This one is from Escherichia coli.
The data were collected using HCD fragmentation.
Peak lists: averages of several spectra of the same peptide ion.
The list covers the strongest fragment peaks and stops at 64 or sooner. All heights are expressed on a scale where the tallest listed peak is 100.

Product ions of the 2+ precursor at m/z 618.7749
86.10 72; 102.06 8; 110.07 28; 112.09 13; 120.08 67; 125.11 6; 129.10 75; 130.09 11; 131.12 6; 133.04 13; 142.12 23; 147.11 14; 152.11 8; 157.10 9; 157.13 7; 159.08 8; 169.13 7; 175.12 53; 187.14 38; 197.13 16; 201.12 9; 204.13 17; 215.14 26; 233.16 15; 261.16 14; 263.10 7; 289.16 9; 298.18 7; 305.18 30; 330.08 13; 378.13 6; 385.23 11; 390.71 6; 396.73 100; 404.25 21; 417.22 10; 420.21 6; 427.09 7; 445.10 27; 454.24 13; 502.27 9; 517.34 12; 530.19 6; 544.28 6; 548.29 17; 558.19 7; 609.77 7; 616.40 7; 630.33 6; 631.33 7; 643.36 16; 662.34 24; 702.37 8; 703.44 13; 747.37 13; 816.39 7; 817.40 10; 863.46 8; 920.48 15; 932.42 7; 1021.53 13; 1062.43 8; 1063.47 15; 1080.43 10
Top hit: C[Pyro-carbamidomethyl]GEDLNYARR
Confidence: probable, 90%
Calculated monoisotopic mass: 1235.5353 Da
Intensity explained: 36%
Backbone bonds with an ion: 4 of 9
Protein: Pyruvate kinase II (pykA, P21599)
Protein positions: 200-209
Organism: Escherichia coli
Residues whose order the peaks leave open: C1-E3, N6-R9
Interpreted peaks: immonium L/I = 86.10 | immonium E = 102.06 | immonium R-NH3 = 112.09 | y1 = 175.12 | b3 = 330.08 | y3-NH3 = 385.23 | y6++ = 396.73 | b4-H2O = 427.09 | b4 = 445.10 | y7++ = 454.24 | a5 = 530.19 | y4-NH3 = 548.29 | b5 = 558.19 | prec-H2O++ = 609.77 | y5-NH3 = 662.34 | b9 = 1062.43